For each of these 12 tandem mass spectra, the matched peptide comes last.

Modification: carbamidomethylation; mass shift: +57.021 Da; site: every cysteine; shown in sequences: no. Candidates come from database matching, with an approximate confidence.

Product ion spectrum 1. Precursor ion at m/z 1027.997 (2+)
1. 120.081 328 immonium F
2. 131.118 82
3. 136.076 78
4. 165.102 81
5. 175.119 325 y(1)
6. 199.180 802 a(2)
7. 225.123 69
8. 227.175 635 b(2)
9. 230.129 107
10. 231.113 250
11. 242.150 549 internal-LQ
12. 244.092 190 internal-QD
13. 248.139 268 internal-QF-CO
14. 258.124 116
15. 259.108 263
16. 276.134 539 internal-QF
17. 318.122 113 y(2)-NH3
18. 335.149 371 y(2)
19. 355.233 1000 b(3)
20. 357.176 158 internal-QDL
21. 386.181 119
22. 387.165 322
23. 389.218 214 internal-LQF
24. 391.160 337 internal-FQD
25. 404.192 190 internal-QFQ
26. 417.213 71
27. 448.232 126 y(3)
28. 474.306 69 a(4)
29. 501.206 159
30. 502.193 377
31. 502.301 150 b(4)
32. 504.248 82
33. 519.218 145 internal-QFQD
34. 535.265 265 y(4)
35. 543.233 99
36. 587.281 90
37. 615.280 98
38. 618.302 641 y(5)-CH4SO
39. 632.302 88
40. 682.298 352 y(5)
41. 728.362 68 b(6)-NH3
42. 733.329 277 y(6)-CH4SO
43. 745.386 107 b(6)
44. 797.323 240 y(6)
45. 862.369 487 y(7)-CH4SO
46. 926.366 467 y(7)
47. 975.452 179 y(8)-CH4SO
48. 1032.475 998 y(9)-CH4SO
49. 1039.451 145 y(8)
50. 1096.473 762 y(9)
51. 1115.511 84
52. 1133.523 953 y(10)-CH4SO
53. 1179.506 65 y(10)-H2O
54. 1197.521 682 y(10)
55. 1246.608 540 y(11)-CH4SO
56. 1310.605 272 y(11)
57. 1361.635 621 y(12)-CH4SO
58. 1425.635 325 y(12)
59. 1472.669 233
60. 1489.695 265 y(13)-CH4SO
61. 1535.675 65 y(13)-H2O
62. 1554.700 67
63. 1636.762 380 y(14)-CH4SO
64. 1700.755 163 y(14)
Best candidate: ILQFQDLTGIEDM(ox)SICR
Estimated confidence: 99%
Close rivals: none found
Modified residues: oxidation on M13; Order taken from the database: none

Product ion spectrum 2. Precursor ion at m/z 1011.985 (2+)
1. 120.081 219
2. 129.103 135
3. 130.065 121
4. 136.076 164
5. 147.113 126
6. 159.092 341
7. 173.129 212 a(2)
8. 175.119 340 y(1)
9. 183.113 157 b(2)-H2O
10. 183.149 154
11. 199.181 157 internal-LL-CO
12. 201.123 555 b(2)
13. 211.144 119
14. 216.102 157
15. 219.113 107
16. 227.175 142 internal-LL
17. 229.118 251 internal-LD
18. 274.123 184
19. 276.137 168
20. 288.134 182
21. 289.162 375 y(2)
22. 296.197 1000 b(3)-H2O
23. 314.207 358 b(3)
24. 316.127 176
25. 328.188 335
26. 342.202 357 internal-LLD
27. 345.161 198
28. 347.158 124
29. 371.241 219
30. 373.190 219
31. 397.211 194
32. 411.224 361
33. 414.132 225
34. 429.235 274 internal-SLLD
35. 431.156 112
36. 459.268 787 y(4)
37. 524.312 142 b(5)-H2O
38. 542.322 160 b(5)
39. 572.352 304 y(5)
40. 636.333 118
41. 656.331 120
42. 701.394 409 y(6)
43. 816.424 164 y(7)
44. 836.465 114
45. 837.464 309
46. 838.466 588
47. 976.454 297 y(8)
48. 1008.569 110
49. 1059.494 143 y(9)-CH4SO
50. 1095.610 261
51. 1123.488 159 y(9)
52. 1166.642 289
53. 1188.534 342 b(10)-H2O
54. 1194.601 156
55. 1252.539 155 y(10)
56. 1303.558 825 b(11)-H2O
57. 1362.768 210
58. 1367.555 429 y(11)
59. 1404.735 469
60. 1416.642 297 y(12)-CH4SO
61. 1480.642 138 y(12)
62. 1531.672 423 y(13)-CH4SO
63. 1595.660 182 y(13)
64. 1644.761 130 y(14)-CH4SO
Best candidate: LSLLDIDEM(ox)CDEIGINR at M+1
Estimated confidence: 90%
Close rivals: none found
Modified residues: oxidation on M9; Order taken from the database: L1-S2, G14-I15

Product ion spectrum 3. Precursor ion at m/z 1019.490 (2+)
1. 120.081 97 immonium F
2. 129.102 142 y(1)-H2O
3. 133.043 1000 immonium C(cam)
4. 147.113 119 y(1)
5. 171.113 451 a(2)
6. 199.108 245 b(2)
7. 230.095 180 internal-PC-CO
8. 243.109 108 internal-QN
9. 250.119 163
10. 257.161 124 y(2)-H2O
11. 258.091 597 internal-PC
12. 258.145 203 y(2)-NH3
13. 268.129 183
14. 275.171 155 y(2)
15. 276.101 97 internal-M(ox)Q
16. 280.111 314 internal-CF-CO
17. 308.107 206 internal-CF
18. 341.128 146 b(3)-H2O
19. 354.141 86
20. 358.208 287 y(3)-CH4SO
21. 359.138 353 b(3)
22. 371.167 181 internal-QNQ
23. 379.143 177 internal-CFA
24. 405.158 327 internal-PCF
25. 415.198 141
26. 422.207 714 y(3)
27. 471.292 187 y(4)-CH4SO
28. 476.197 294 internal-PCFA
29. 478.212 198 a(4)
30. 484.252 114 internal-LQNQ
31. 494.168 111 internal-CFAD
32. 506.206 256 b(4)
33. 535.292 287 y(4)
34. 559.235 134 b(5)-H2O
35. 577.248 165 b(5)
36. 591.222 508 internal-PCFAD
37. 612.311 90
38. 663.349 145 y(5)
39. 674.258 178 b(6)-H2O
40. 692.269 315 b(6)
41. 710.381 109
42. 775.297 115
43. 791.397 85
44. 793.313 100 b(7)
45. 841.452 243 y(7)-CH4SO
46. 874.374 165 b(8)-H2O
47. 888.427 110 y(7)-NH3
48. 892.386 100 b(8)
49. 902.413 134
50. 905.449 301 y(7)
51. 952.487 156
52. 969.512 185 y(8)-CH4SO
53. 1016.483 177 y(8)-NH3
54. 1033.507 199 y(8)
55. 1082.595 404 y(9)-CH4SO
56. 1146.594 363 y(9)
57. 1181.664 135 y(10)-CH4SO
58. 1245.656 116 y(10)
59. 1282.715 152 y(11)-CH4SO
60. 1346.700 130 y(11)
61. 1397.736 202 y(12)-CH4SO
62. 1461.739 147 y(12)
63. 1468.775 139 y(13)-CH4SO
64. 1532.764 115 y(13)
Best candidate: TPCFADTVLQNQQIM(ox)QK
Estimated confidence: 99%
Close rivals: none found
Modified residues: oxidation on M15; Order taken from the database: T1-P2, N11-Q12

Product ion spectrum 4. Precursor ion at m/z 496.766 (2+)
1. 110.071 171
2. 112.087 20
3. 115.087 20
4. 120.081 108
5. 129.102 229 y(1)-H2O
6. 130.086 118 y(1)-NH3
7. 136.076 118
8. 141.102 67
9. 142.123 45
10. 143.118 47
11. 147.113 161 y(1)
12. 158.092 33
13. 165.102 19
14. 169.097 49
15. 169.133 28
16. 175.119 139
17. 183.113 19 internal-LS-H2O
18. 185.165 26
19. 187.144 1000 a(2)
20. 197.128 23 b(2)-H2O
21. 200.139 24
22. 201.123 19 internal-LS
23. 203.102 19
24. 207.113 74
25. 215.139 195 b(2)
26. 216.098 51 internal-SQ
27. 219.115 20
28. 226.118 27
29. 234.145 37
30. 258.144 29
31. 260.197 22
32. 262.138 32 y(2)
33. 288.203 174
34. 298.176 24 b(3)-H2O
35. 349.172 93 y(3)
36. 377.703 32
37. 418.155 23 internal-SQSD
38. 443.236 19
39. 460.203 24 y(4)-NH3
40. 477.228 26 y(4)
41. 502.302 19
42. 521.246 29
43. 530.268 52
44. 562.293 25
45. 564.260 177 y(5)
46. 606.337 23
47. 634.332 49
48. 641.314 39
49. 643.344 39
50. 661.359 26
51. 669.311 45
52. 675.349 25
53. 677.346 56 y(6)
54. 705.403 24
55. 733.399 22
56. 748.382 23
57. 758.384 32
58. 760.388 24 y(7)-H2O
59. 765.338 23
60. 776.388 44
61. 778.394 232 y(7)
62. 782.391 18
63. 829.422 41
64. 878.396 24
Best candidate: TITLSQSDK
Estimated confidence: 99%
Close rivals: none found
Modified residues: none; Order taken from the database: T1-I2

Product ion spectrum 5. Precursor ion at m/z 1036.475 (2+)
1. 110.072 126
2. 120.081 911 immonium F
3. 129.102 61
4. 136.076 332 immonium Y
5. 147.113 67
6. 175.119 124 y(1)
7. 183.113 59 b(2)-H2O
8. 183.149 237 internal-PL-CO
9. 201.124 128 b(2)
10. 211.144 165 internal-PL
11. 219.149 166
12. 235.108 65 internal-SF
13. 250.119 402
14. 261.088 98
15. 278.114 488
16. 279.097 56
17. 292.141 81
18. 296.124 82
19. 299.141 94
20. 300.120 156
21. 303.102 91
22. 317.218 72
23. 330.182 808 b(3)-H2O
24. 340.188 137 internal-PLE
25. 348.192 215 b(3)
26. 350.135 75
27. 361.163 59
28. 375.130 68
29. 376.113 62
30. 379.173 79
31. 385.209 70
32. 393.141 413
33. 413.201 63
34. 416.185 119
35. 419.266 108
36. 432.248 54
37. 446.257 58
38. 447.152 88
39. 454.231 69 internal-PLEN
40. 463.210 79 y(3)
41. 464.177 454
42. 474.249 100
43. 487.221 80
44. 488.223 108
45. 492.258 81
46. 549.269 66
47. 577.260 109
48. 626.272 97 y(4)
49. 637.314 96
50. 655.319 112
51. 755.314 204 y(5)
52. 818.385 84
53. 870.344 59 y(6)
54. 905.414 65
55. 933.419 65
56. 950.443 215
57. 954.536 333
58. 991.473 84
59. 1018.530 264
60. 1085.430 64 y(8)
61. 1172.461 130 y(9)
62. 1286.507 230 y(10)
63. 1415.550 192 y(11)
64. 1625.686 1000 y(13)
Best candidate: LSFVPLENSTNDEYCQR
Estimated confidence: 99%
Close rivals: none found
Modified residues: only the fixed ones; Organism: Spodoptera frugiperda; Order taken from the database: L1-S2, P5-L6, T10-N11, C15-Q16

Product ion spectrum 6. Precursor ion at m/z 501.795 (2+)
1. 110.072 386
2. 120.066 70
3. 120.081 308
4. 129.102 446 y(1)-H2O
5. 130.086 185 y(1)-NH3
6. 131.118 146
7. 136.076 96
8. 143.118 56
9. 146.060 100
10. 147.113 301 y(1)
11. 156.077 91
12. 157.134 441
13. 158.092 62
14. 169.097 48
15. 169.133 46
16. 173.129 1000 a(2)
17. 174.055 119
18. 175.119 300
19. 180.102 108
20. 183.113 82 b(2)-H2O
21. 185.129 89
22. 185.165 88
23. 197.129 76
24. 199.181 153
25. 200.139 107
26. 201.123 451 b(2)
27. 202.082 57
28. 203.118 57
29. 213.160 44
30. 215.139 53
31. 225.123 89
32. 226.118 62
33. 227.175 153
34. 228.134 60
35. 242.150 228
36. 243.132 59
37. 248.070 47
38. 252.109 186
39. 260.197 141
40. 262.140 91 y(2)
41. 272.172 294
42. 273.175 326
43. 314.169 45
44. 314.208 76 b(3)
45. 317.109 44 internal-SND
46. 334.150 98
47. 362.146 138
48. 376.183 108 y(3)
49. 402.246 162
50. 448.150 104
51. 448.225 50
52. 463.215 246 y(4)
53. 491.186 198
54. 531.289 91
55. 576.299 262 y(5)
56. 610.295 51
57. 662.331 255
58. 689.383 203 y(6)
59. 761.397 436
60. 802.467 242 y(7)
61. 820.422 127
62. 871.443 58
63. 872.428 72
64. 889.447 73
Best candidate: TVILLSNDK
Estimated confidence: 99%
Close rivals: none found
Modified residues: none; Order taken from the database: T1-V2

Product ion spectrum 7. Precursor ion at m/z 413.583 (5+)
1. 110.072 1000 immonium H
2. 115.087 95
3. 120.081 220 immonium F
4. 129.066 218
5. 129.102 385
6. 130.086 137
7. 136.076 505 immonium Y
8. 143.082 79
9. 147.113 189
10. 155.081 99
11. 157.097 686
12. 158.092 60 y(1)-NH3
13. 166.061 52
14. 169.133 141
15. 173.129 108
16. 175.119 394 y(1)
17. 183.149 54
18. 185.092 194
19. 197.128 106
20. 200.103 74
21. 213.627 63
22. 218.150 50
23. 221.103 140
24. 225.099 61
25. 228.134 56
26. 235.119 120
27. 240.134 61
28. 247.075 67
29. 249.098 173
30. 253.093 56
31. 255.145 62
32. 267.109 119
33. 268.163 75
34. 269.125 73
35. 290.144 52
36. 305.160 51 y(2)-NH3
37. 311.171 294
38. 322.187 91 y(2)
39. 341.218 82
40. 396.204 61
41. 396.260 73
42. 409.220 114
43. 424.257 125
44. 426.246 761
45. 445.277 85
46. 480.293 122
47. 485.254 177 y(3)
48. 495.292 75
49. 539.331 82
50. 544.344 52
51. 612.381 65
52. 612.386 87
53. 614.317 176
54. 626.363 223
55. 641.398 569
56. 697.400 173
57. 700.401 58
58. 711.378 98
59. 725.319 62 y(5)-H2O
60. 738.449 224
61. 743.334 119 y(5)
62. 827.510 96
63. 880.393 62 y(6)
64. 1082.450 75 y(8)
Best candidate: TEHYTVNHDSHEEYFR
Estimated confidence: 90%
Close rivals: none found
Modified residues: none; Order taken from the database: T1-H8, D9-S10

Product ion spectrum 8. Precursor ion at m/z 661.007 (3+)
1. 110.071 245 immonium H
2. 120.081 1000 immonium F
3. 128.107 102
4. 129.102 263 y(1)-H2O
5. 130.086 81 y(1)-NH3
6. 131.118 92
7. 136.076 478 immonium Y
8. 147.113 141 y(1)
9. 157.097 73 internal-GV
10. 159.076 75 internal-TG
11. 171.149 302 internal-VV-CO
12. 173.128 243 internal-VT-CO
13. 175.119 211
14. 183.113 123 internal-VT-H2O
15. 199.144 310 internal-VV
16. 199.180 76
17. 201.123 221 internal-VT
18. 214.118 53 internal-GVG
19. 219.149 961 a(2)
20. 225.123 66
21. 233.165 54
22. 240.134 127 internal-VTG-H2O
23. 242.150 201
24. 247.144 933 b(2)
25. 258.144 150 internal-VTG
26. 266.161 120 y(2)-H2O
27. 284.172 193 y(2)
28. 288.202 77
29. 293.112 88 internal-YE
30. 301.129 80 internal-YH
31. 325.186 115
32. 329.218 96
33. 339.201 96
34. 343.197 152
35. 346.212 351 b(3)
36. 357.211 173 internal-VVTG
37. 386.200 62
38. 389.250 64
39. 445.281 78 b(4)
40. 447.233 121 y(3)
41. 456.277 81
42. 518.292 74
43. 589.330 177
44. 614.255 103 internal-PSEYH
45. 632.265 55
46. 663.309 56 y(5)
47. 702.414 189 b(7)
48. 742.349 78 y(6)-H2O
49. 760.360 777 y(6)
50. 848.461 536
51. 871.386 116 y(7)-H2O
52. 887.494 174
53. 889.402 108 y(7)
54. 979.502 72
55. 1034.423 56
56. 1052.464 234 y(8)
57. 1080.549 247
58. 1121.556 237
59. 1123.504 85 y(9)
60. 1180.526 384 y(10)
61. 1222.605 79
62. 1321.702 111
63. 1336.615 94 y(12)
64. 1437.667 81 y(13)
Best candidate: VFVVVTGVGAYEPSEYHK
Estimated confidence: 99%
Close rivals: none found
Modified residues: none; Organism: Spodoptera frugiperda; Order taken from the database: V1-F2, S14-E15

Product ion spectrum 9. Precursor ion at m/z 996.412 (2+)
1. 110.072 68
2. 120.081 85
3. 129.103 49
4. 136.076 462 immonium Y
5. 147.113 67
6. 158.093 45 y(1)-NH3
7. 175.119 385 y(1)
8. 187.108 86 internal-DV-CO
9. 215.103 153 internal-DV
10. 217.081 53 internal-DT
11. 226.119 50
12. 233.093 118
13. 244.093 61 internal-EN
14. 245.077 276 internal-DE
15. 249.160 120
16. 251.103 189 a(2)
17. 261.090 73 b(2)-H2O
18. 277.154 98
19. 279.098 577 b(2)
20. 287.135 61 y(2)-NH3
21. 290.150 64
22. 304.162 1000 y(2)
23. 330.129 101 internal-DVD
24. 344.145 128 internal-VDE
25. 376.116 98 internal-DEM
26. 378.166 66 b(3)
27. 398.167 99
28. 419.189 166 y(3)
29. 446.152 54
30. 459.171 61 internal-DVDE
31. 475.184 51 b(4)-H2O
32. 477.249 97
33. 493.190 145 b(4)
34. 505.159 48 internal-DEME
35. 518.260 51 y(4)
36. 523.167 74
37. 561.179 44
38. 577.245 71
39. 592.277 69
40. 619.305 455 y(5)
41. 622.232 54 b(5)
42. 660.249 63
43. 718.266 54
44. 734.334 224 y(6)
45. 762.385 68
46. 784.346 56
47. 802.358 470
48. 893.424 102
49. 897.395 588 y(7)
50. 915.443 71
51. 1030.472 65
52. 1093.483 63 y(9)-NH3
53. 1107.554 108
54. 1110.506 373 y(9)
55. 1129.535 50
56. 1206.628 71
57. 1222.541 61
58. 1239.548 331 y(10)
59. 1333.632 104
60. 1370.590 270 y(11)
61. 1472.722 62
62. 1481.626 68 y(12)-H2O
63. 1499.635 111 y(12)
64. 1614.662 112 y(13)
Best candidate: YDVDEMENVYDTVDER
Estimated confidence: 99%
Close rivals: none found
Modified residues: none; Order taken from the database: Y1-D2, N8-V9

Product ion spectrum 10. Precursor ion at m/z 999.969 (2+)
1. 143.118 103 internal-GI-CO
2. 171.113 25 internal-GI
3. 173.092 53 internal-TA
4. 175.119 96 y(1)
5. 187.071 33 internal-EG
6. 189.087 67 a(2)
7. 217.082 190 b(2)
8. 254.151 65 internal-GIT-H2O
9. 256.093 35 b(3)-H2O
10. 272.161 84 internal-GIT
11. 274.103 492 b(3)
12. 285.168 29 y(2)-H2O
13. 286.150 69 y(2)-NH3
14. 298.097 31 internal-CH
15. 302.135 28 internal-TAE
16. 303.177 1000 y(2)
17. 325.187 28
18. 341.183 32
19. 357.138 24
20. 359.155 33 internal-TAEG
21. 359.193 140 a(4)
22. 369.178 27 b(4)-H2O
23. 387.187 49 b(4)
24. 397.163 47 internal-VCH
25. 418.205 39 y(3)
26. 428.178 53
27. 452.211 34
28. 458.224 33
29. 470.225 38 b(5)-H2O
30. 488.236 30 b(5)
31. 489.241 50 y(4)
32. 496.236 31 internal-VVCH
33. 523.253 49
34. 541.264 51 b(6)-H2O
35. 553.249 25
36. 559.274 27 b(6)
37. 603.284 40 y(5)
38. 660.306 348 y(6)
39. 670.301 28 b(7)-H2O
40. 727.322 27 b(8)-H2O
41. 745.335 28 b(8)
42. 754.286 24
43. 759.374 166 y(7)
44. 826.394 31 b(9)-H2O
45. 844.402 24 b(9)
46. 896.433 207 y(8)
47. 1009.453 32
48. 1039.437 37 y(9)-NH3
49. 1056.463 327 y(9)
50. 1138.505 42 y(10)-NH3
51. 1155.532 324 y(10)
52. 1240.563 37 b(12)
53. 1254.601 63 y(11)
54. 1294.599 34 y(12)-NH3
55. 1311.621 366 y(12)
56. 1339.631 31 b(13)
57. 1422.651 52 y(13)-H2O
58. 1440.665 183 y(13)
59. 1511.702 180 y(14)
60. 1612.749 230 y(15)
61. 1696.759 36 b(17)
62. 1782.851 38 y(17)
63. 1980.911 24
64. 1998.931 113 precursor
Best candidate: SEGITAEGVVCHVGNADQR
Estimated confidence: 99%
Close rivals: none found
Modified residues: only the fixed ones; Organism: Spodoptera frugiperda; Order taken from the database: S1-E2

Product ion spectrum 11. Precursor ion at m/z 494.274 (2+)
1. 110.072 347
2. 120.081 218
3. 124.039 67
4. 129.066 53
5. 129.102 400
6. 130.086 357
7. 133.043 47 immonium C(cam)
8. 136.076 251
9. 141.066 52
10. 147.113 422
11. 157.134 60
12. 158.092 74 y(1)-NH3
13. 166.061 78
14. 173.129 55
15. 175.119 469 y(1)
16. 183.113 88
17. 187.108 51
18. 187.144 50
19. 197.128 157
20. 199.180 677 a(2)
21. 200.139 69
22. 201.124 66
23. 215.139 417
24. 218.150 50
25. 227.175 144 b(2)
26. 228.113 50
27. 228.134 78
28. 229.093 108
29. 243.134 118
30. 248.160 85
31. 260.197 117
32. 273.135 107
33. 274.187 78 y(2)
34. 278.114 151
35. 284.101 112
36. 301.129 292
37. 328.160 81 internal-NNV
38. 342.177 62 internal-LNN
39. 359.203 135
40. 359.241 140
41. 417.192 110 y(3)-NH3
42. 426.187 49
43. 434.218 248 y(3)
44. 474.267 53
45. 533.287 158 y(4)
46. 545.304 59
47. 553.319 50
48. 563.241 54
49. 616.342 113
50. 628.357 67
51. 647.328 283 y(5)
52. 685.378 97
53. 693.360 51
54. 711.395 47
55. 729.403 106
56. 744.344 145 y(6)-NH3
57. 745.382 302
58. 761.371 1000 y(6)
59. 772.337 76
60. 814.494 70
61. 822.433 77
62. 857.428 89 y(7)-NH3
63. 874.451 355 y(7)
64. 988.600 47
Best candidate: ILNNVCVR
Estimated confidence: 99%
Close rivals: none found
Modified residues: only the fixed ones; Order taken from the database: none

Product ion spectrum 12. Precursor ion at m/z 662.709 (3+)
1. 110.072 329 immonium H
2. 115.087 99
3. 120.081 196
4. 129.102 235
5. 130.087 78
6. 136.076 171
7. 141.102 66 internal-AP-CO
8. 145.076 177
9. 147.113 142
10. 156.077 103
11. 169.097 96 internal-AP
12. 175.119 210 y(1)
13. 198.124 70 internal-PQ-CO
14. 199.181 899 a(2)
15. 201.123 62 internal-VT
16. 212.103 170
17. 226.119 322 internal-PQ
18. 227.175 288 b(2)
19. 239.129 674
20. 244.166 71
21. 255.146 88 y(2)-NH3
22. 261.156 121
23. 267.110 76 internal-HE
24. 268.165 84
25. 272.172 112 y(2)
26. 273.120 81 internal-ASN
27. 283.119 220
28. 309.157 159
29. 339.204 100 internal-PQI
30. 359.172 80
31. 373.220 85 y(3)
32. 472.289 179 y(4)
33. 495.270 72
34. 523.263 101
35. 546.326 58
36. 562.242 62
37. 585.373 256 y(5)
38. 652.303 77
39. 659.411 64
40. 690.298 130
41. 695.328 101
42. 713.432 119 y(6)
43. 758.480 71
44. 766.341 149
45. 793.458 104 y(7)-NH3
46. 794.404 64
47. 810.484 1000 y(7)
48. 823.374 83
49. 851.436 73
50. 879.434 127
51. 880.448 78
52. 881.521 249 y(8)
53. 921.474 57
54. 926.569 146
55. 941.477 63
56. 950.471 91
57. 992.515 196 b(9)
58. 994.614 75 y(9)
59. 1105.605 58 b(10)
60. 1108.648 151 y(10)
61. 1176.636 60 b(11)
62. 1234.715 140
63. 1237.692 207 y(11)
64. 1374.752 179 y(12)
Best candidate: IIASNLHENIAPQIVTPR
Estimated confidence: 99%
Close rivals: none found
Modified residues: none; Order taken from the database: A3-L6

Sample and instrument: The study covers Spodoptera frugiperda and Trichoplusia ni. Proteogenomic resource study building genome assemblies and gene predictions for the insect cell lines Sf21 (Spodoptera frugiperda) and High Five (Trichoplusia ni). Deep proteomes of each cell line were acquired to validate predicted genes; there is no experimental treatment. The sample was digested using trypsin. Where isotope peaks gave a fragment's charge, it was converted to its singly charged m/z.